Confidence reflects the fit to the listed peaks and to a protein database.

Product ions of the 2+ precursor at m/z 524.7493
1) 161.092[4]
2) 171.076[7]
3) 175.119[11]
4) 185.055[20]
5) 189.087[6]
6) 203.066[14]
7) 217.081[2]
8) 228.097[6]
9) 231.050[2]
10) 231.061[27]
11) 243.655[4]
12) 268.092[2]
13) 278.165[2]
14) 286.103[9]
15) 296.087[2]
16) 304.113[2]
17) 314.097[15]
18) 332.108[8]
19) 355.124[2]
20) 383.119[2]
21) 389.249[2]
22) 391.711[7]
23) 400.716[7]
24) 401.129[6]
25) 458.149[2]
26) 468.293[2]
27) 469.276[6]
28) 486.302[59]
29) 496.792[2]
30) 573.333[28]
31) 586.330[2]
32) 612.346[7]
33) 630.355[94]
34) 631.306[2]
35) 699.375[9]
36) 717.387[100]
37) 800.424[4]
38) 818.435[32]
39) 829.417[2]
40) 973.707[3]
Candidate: DDTSGSPTLR
Reliability: almost certain
Other candidates: none close
Modifications: none
Error: +0.7 ppm
Intensity explained: 87%
Bond coverage: 7 of 9
Protein match: Clathrin heavy chain (SS50377_14164, V6LQ88)
Protein's organism: Spironucleus salmonicida
Precursor neutral mass: 1047.484 Da
Residues whose order the peaks leave open: T8-L9
Peak identities: y1 (175.119) | y3 (389.249) | y4 (486.302) | y5 (573.333) | y6 (630.355) | y7 (717.387) | y8 (818.435) | b2 (231.061) | b3 (332.108) | y4-H2O (468.293) | y4-NH3 (469.276) | y5-H2O++ (278.165) | y6-H2O (612.346) | y7-H2O (699.375) | y8-H2O (800.424) | y8-H2O++ (400.716) | b3-H2O (314.097) | b4-H2O (401.129) | b5-H2O (458.149) | a2 (203.066) | a3 (304.113) | internal TS-CO (161.092) | internal TS-H2O (171.076) | internal TS (189.087) | internal DT (217.081)

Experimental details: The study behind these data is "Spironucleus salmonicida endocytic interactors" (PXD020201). Taxonomy: Spironucleus salmonicida. Sample conditions: extract: native anti-HA co-immunoprecipitation eluate. The proteins were cleaved with trypsin. Measured on Orbitrap Fusion Lumos.